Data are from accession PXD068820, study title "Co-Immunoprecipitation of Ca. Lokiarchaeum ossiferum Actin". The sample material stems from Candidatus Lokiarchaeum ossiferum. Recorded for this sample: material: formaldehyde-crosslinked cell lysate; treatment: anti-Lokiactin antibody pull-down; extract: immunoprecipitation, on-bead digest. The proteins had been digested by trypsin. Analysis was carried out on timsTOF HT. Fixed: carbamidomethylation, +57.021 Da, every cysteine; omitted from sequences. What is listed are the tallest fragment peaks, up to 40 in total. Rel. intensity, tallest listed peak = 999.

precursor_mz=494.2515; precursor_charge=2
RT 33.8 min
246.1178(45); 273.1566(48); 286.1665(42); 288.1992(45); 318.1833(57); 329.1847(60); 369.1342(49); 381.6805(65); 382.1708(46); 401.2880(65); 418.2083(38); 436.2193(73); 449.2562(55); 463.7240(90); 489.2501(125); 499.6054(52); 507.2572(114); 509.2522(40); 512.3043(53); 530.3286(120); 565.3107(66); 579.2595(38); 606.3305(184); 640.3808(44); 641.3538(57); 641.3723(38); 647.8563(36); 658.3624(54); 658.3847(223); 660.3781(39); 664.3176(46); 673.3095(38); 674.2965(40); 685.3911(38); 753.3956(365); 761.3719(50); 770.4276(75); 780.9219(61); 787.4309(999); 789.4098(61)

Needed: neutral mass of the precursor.
986.488 Da, from (m/z − 1.00728) × 2.

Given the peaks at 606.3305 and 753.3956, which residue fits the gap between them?
Gap 147.0651: phenylalanine (F), residue mass 147.0684.

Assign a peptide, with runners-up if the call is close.
AYFVAGTMK
Probability: 99%
Alternative assignments: -

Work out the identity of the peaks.
382.1708	b3
418.2083	y4-H2O
436.2193	y4
489.2501	y5-H2O
507.2572	y5
606.3305	y6
753.3956	y7

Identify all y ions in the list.
y4, y5, y6 and y7.